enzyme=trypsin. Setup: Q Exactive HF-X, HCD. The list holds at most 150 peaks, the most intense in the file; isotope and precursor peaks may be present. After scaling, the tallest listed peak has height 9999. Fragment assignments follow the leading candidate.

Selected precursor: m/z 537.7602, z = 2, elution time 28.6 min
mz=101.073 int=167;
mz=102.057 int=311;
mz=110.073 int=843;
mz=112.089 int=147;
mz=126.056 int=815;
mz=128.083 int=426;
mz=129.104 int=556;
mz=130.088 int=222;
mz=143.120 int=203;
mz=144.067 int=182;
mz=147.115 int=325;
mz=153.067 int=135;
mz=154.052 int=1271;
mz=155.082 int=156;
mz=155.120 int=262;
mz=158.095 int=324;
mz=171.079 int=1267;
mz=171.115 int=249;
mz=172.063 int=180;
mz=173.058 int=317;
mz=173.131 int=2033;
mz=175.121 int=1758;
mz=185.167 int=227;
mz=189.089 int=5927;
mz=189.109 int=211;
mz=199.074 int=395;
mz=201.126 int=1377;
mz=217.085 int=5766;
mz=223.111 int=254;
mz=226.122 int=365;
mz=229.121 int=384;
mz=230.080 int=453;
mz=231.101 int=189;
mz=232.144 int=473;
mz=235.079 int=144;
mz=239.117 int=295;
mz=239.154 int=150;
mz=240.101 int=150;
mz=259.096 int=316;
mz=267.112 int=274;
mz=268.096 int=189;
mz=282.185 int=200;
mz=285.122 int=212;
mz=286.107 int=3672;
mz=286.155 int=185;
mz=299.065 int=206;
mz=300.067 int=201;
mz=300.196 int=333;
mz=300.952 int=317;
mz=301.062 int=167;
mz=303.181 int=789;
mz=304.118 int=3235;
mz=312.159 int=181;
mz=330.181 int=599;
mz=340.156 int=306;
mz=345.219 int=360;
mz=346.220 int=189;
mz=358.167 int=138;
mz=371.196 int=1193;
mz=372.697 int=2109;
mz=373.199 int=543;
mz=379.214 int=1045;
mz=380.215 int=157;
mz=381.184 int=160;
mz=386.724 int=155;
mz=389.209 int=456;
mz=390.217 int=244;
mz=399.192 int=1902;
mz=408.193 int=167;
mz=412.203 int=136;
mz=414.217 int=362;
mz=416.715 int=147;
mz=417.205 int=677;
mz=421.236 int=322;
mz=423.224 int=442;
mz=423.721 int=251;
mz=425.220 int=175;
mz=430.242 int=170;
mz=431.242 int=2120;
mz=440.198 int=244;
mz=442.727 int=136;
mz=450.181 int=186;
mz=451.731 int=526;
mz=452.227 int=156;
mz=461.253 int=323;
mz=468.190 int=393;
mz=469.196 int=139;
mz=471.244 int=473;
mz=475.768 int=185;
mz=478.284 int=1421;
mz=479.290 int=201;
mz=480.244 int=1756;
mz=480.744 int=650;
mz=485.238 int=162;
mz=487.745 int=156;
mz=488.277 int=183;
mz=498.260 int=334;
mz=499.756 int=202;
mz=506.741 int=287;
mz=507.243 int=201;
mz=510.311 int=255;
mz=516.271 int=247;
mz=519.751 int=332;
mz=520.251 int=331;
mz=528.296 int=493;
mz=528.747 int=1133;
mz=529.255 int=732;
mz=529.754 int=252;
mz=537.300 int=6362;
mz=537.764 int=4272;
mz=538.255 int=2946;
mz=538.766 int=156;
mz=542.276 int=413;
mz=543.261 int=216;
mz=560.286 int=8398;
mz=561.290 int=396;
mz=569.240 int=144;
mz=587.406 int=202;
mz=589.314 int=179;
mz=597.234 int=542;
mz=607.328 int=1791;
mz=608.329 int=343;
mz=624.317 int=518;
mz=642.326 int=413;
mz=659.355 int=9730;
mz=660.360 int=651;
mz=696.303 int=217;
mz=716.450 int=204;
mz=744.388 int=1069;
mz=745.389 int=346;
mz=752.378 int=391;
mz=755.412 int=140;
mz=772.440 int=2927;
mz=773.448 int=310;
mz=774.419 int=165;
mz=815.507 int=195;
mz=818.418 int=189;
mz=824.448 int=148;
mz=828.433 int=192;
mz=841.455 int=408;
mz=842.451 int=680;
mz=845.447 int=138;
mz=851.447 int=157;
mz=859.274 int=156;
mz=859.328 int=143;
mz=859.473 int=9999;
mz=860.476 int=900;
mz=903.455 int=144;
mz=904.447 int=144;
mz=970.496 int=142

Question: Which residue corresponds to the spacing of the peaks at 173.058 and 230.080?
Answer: Spacing 57.022 -> glycine (G), residue mass 57.021.

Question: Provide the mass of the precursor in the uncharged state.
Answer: From (m/z − 1.00728) × 2 we get 1073.506 Da.

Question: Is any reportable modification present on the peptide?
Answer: No, none to report.

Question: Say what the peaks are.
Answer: Imm-E (102.057), Imm-H (110.073), Imm-R-NH3 (112.089), y1-NH3 (158.095), b2 (173.058), y1 (175.121), b3 (230.080), y6(2+) (372.697), y6(2+) isotope (373.199), y3 (379.214), y3 isotope (380.215), y7-H2O(2+) (414.217), y7(2+) (423.224), a5 (440.198), y8-H2O(2+) (442.727), b5-H2O (450.181), y8(2+) (451.731), y4-NH3 (461.253), b5 (468.190), b5 isotope (469.196), y9-H2O(2+) (471.244), y4 (478.284), y4 isotope (479.290), y9(2+) (480.244), y9(2+) isotope (480.744), a6 (569.240), y5-H2O (589.314), b6 (597.234), y5 (607.328), y5 isotope (608.329), b7 (696.303), y6 (744.388), y6 isotope (745.389)

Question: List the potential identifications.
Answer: DGGTHEVGFR 99%

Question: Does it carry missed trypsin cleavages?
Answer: None were missed.

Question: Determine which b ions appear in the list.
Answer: b2, b3, b5, b6 and b7.

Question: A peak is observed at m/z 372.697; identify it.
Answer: The ion at m/z 372.697 is y6(2+), corresponding to the last 6 residues (HEVGFR), charge 2+.